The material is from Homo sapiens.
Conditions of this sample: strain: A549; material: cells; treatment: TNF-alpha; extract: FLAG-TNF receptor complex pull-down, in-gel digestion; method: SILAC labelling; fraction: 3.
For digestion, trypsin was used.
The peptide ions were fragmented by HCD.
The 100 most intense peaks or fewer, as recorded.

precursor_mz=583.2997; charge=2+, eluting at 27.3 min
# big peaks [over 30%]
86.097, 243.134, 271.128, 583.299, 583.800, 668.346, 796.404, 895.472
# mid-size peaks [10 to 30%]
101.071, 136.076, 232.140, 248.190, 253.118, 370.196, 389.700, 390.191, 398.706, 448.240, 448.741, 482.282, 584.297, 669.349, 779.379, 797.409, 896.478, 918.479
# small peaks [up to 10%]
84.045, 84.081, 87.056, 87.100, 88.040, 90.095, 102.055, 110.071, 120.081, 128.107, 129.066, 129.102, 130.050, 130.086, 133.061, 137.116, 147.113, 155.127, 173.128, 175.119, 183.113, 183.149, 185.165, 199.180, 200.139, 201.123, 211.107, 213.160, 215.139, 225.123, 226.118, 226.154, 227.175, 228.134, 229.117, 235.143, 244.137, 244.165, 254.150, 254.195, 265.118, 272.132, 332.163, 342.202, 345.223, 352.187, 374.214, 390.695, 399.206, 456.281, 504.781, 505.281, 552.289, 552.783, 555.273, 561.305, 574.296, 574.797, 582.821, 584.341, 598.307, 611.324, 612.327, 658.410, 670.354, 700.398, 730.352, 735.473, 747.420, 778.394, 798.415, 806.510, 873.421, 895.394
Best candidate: [Acetyl]-DLVQGEHLGR
Confidence: confident
Modified residues: acetylation on the N-terminus
Chemical formula: C49H80N16O17
Explained intensity: 77%
Backbone bonds with an ion: 9 of 9
Source protein: Tyrosine-protein kinase JAK1 (JAK1, P23458)
Species: Homo sapiens
Measured neutral mass: 1164.585 Da
Peak annotations:
  175.119 y1+
  232.140 y2+
  345.223 y3+
  482.282 y4+
  611.324 y5+
  668.346 y6+
  796.404 y7+
  398.706 y7++
  895.472 y8+
  448.240 y8++
  504.781 y9++
  271.128 b2+
  370.196 b3+
  555.273 b5+
  778.394 y7-H2O+
  779.379 y7-NH3+
  389.700 y7-H2O++
  390.191 y7-NH3++
  253.118 b2-H2O+
  352.187 b3-H2O+
  130.050 a1+
  243.134 a2+
  342.202 a3+
  574.296 parent-H2O++
  583.299 parent++
  185.165 internal LV-CO
  200.139 internal VQ-CO
  213.160 internal LV
  228.134 internal VQ
  84.045 E-H2O immonium
  86.097 L/I immonium
  88.040 D immonium
  101.071 Q immonium
  102.055 E immonium
  110.071 H immonium
  87.100 L/I immonium isotope
  244.137 a2+ isotope
  272.132 b2+ isotope
  390.695 y7-NH3++ isotope
  399.206 y7++ isotope
  448.741 y8++ isotope
  505.281 y9++ isotope
  574.797 parent-H2O++ isotope
  583.800 parent++ isotope
  584.297 parent++ 2nd isotope
  669.349 y6+ isotope
  670.354 y6+ 2nd isotope
  797.409 y7+ isotope
  798.415 y7+ 2nd isotope
  896.478 y8+ isotope